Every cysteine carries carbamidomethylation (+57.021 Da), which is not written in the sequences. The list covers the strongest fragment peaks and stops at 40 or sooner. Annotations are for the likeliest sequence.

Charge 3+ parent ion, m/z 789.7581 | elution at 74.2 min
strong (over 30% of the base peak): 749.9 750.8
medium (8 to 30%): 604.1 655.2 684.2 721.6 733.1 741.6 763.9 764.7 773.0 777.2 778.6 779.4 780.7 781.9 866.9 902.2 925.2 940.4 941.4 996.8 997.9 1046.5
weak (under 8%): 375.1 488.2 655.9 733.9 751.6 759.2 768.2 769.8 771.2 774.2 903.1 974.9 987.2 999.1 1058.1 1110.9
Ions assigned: 375.1: y3 +VEK; 488.2: y4 +I; 773.0: y7 +GEV; 902.2: y8 +E; 1058.1: y10 +GV; 721.6: y14++; 778.6: y15++ +I; 925.2: b9; 655.2: b13++; 684.2: b14++ +G; 733.1: b15++ +V; 940.4: b19++; 996.8: b20++ +I; 1046.5: b21++ +V; 1110.9: b22++ +E; 774.2: y7 M+1; 903.1: y8 M+1
Peptide call: ALVSPACLIAQNAGVEGEVIVEK (probable)
Modifications: only the fixed ones
Elemental formula: C103H175N27O34S
Monoisotopic mass: 2366.2515 Da
Bond coverage: 10 of 22
Measured neutral mass: 2366.252 Da

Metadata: The peptides result from digestion with trypsin. How were the ions fragmented? By CID. MS2 resolution: low (0.5 m/z tolerance).